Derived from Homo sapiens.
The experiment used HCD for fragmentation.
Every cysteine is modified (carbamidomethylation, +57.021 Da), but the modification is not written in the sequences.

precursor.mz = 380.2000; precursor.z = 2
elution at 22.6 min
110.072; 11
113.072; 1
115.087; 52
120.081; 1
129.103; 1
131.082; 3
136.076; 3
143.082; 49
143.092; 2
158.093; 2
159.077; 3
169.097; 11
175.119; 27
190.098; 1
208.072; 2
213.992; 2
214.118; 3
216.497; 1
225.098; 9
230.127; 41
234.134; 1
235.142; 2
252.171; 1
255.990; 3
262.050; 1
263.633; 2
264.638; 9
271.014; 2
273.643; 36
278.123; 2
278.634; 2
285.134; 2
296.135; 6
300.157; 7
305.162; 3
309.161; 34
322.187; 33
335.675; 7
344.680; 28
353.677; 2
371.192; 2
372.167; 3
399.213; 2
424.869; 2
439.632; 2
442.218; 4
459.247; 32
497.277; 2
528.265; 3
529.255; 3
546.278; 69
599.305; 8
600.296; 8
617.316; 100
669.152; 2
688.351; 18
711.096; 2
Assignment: AAASHFR
Assignment confidence: secure, 99%
Could also be: none
Modified residues: none
Monoisotopic mass: 758.3824 Da
Precursor error: +4.0 ppm
Intensity explained: 85%
Protein match: Conserved oligomeric Golgi complex subunit 1 (COG1, Q8WTW3)
Stretches of unproven order: none
Peaks accounted for: 617.316: y5; 546.278: y4; 115.087: a2; 143.082: b2; 273.643: y4++; 309.161: y5++; 322.187: y2; 459.247: y3; 344.680: y6++; 175.119: y1; 688.351: y6; 110.072: imm H; 225.098: internal SH; 264.638: y4-H2O++; 599.305: y5-H2O; 300.157: y5-H2O++; 335.675: y6-H2O++; 296.135: internal ASH; 442.218: y3-NH3; 305.162: y2-NH3; 529.255: y4-NH3; 214.118: b3; 159.077: internal AS; 528.265: y4-H2O; 131.082: internal AS-CO; 372.167: internal SHF; 278.123: internal ASH-H2O; 285.134: internal HF; 371.192: parent-H2O++; 158.093: y1-NH3; 120.081: imm F